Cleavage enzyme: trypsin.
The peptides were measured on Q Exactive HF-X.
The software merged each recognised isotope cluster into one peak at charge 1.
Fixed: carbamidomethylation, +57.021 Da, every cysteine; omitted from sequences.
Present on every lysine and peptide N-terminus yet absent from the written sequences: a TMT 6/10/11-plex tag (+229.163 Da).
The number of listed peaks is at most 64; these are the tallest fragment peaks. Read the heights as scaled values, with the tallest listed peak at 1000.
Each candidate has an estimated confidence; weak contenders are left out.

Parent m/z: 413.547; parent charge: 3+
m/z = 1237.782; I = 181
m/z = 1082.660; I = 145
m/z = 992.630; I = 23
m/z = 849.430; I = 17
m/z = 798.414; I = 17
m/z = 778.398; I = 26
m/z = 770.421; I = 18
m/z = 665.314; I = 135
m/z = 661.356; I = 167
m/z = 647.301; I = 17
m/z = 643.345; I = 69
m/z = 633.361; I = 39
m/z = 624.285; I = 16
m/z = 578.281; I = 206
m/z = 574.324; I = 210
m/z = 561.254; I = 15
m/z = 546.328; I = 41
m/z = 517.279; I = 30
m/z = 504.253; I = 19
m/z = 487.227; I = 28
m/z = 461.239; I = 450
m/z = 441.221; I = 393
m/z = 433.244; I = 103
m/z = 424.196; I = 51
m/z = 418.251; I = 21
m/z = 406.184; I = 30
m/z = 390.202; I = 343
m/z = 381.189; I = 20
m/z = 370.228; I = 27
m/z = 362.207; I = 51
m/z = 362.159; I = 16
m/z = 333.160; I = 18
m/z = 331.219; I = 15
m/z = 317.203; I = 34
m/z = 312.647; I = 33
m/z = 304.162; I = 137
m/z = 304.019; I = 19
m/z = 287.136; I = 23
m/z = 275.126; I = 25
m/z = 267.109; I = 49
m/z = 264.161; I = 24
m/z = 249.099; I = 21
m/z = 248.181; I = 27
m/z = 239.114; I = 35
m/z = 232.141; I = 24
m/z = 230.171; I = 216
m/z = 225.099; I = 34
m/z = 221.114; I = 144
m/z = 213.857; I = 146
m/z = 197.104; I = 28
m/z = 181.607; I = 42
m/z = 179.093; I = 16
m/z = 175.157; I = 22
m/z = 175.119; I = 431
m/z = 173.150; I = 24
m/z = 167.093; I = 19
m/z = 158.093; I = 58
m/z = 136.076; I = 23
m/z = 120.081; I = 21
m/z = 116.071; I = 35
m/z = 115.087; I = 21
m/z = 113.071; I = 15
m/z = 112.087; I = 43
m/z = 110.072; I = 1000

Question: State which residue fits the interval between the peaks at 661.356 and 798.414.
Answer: The residue mass of histidine (H) is 137.059, which matches the gap of 137.058.

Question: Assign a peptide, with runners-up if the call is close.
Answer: CALSHHER
Probability: 99%

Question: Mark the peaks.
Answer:
* 110.072 = imm H
* 112.087 = imm R-NH3
* 158.093 = y1-NH3
* 175.119 = y1
* 197.104 = SH-CO internal
* 221.114 = y3^2
* 225.099 = SH internal
* 230.171 = intact tag
* 239.114 = HE-CO internal
* 249.099 = HE-H2O internal
* 267.109 = HE internal
* 275.126 = HH internal
* 287.136 = y2-NH3
* 304.162 = y2
* 333.160 = y5^2
* 362.159 = SHH internal
* 362.207 = a1
* 381.189 = y6-NH3^2
* 390.202 = b1
* 424.196 = y3-NH3
* 433.244 = a2
* 441.221 = y3
* 461.239 = b2
* 546.328 = a3
* 561.254 = y4-NH3
* 574.324 = b3
* 578.281 = y4
* 633.361 = a4
* 643.345 = b4-H2O
* 647.301 = y5-H2O
* 661.356 = b4
* 665.314 = y5
* 770.421 = a5
* 778.398 = y6
* 798.414 = b5
* 849.430 = y7

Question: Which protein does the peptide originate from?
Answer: Serotransferrin (TF, P02787), residues 364 to 371.